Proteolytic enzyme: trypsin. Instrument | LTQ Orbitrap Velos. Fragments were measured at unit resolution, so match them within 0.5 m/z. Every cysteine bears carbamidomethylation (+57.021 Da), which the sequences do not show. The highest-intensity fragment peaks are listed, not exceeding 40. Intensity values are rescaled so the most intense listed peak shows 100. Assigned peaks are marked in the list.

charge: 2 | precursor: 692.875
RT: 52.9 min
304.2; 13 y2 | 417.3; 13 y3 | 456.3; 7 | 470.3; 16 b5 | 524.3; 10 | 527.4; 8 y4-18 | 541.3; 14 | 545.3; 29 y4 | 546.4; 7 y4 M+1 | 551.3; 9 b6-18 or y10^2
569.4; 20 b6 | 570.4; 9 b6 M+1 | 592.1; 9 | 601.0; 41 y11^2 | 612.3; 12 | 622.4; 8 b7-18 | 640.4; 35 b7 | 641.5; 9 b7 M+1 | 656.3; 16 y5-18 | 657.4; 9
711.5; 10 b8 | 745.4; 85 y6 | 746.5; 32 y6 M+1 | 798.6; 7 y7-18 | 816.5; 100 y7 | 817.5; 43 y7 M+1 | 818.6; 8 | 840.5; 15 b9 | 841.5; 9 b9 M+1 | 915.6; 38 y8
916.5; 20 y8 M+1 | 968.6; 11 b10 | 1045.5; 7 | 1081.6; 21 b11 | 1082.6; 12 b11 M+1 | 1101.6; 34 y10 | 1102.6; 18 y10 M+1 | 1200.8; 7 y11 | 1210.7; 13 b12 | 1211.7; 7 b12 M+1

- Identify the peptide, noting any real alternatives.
    ALVGEVAAEQLER (prob. 99%)

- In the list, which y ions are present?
  y2, y3, y4, y6, y7, y8, y10 and y11.